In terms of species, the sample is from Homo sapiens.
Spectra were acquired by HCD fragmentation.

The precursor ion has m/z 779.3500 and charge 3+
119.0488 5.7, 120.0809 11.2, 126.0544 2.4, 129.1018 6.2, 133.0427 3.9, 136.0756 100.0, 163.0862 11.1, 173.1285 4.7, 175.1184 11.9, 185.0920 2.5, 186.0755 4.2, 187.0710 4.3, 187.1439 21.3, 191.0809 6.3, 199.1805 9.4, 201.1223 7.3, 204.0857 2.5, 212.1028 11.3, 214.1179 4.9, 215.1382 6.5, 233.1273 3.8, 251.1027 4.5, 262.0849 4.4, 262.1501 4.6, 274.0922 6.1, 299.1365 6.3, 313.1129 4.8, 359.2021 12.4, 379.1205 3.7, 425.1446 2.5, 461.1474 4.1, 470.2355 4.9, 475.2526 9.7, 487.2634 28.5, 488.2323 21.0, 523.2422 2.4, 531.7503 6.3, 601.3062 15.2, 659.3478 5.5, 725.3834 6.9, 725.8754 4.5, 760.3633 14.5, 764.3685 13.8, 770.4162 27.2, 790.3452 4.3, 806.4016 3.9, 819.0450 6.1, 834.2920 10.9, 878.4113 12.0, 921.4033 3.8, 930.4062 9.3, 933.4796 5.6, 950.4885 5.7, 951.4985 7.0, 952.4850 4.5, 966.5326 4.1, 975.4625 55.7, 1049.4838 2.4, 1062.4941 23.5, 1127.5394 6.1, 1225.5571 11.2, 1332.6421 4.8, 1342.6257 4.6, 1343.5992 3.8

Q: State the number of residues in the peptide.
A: Residue count: 19.

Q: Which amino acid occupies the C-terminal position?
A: The residue is arginine (R).

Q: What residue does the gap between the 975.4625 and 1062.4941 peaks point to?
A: Delta = 87.0316; match: serine (S) (residue mass 87.0320).

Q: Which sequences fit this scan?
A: [+43.0058]-FNKNNEGTYYSPNYNPQSR
Match probability: 99%

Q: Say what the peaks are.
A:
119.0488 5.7 [?], 120.0809 11.2 [imm(F)], 126.0544 2.4 [?], 129.1018 6.2 [?], 133.0427 3.9 [?], 136.0756 100.0 [imm(Y)], 163.0862 11.1 [a(1)], 173.1285 4.7 [?], 175.1184 11.9 [y(1)], 185.0920 2.5 [SP internal], 186.0755 4.2 [?], 187.0710 4.3 [EG internal], 187.1439 21.3 [?], 191.0809 6.3 [b(1)], 199.1805 9.4 [?], 201.1223 7.3 [?], 204.0857 2.5 [?], 212.1028 11.3 [PN internal], 214.1179 4.9 [?], 215.1382 6.5 [?], 233.1273 3.8 [?], 251.1027 4.5 [YS internal], 262.0849 4.4 [?], 262.1501 4.6 [y(2)], 274.0922 6.1 [?], 299.1365 6.3 [SPN internal], 313.1129 4.8 [?], 359.2021 12.4 [?], 379.1205 3.7 [?], 425.1446 2.5 [?], 461.1474 4.1 [?], 470.2355 4.9 [y(4)-NH3], 475.2526 9.7 [?], 487.2634 28.5 [y(4)], 488.2323 21.0 [y(8)^2], 523.2422 2.4 [y(9)-NH3^2], 531.7503 6.3 [y(9)^2], 601.3062 15.2 [y(5)], 659.3478 5.5 [?], 725.3834 6.9 [?], 725.8754 4.5 [?], 760.3633 14.5 [?], 764.3685 13.8 [y(6)], 770.4162 27.2 [?], 790.3452 4.3 [b(6)], 806.4016 3.9 [?], 819.0450 6.1 [?], 834.2920 10.9 [?], 878.4113 12.0 [y(7)], 921.4033 3.8 [?], 930.4062 9.3 [b(8)-H2O], 933.4796 5.6 [?], 950.4885 5.7 [?], 951.4985 7.0 [?], 952.4850 4.5 [?], 966.5326 4.1 [?], 975.4625 55.7 [y(8)], 1049.4838 2.4 [?], 1062.4941 23.5 [y(9)], 1127.5394 6.1 [?], 1225.5571 11.2 [y(10)], 1332.6421 4.8 [?], 1342.6257 4.6 [?], 1343.5992 3.8 [?]

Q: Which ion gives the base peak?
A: The ion observed at m/z 136.0756 is imm(Y). It represents the immonium ion of tyrosine.

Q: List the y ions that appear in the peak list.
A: y1, y2, y4, y5, y6, y7, y8, y9 and y10.

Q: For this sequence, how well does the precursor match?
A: The m/z should be 779.3491 in theory, so the error is +1.2 ppm.

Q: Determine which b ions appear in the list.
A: b1 and b6.